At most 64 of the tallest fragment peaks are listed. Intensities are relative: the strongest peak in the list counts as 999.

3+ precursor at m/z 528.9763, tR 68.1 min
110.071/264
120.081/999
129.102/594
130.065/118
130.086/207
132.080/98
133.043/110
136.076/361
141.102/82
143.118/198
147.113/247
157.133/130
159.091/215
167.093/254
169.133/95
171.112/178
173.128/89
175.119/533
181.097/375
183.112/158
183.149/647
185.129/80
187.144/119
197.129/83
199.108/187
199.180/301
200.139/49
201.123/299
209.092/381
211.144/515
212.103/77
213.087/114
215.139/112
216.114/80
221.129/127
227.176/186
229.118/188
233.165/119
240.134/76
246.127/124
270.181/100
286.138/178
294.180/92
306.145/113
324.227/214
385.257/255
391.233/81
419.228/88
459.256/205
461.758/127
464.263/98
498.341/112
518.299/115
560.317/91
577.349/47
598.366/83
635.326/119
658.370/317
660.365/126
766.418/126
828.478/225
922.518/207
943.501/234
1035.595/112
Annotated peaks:
m/z 147.113: y1
m/z 459.256: y4
m/z 766.418: y6
m/z 922.518: y8
m/z 461.758: y8^2+
m/z 1035.595: y9
m/z 518.299: y9^2+
m/z 129.102: y1-H2O
m/z 130.086: y1-NH3
m/z 221.129: y4-H2O^2+
m/z 635.326: y5-H2O
m/z 209.092: b2-H2O
m/z 306.145: b3-H2O
m/z 419.228: b4-H2O
m/z 199.108: a2
m/z 270.181: int. LGV
m/z 324.227: int. PLL
m/z 464.263: int. GVLH(cam)
m/z 110.071: Imm-H
Match: EPPLLLGVLH(cam)PNTK (tentative)

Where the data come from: Origin (species): Homo sapiens. Digestion was done with trypsin. Instrument: Q Exactive, HCD.